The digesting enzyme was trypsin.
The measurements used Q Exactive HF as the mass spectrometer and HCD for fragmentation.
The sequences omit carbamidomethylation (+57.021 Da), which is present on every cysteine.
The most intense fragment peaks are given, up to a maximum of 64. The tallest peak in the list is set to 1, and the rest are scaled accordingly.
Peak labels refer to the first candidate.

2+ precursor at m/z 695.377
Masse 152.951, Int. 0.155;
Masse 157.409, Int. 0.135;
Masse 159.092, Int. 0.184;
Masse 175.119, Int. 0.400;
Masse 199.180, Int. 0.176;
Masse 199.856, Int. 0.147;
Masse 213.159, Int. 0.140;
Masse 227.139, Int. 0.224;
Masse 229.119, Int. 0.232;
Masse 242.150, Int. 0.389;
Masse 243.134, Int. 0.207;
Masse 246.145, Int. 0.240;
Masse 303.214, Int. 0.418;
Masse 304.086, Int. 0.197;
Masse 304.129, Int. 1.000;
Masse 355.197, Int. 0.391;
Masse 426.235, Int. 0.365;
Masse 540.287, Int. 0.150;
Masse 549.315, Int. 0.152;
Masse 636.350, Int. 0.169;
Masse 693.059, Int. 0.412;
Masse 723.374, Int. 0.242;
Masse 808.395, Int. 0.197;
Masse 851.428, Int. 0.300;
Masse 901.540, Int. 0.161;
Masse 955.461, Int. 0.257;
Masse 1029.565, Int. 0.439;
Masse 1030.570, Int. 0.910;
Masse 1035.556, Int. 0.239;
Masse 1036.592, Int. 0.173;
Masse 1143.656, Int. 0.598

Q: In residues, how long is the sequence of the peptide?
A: A total of 13 residues.

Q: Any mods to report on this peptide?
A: Yes, list acetylation on the N-terminus.

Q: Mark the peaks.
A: 175.119 [y_1], 227.139 [b_2], 355.197 [b_3], 426.235 [b_4], 549.315 [y_5], 636.350 [y_6], 723.374 [y_7], 851.428 [y_8], 1035.556 [y_10]

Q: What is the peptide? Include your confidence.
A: [+42.0106]-ALQALQSSGVAFR
Confidence: almost certain

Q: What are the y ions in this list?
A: y1, y5, y6, y7, y8 and y10.

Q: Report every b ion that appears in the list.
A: b2, b3 and b4.